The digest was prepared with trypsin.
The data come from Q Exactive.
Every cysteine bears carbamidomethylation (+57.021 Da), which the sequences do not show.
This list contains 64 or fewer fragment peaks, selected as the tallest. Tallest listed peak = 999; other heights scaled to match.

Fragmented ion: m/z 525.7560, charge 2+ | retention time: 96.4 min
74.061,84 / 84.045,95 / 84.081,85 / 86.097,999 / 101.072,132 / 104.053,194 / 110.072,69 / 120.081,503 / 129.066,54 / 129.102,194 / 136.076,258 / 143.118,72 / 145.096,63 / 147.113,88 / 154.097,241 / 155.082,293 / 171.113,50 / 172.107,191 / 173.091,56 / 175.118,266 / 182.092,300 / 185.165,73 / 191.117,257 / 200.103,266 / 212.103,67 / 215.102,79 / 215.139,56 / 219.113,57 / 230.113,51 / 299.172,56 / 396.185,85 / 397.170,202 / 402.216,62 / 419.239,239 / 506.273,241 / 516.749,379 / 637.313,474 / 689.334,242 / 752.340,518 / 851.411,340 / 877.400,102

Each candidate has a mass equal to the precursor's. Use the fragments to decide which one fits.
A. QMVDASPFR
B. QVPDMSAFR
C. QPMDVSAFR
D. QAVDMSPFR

The answer is D. b and y ion matches: 3 for A, 1 for B, 1 for C and 8 for D.

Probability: 99%
Identified fragments: Q-NH3 immonium = 84.045 | a1+ = 101.072 | M immonium = 104.053 | F immonium = 120.081 | internal AV-CO = 143.118 | internal AV = 171.113 | a2+ = 172.107 | y1+ = 175.118 | b2-H2O+ = 182.092 | b2+ = 200.103 | internal VD = 215.102 | b3+ = 299.172 | b4-H2O+ = 396.185 | b4-NH3+ = 397.170 | y3-NH3+ = 402.216 | y3+ = 419.239 | y4+ = 506.273 | p-H2O++ = 516.749 | y5+ = 637.313 | y6+ = 752.340 | y7+ = 851.411